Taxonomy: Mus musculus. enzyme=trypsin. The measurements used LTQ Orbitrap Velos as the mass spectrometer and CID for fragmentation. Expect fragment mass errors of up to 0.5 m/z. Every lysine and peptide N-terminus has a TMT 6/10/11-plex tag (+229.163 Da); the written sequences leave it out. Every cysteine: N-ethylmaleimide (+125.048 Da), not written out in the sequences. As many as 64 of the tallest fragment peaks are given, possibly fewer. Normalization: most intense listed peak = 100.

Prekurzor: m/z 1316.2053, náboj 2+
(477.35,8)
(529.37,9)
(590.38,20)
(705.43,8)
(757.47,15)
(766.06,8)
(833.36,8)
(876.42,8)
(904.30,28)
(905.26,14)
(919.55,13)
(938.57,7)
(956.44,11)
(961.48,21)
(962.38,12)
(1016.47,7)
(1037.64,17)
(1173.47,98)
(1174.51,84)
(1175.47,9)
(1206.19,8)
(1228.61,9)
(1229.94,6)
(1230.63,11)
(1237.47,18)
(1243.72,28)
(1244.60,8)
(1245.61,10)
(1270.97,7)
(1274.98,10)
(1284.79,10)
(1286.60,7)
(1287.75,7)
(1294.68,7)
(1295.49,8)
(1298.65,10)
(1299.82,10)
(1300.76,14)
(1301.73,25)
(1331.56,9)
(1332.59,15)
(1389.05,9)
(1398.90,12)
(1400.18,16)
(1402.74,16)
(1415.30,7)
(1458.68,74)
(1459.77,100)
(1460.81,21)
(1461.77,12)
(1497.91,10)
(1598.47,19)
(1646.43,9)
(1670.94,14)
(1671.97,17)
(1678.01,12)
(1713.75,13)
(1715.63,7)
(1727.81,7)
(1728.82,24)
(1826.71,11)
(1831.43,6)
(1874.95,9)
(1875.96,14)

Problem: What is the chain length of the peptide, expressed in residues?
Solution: The peptide has 19 residues.

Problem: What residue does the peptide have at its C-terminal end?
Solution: K, lysine.

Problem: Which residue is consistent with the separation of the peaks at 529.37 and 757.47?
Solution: That is a gap of 228.10, so it matches cysteine (C) with N-ethylmaleimide (residue mass 228.06).

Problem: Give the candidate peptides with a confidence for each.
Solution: IWCFGPDGTGPNILTDITK
ID confidence: 0.99
Alternatives: n/a

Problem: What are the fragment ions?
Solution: [(477.35, "y2+"), (529.37, "b2+"), (590.38, "y3+"), (705.43, "y4+"), (757.47, "b3+"), (876.42, "a4+"), (904.30, "b4+"), (905.26, "b4+ isotope"), (919.55, "y6+"), (961.48, "b5+"), (962.38, "b5+ isotope"), (1173.47, "b7+"), (1174.51, "b7+ isotope"), (1230.63, "b8+"), (1243.72, "y9+"), (1244.60, "y9+ isotope"), (1300.76, "y10+"), (1331.56, "b9+"), (1458.68, "y12+"), (1670.94, "y14+"), (1671.97, "y14+ isotope"), (1727.81, "y15+"), (1874.95, "y16+")]

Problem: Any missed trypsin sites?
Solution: None present.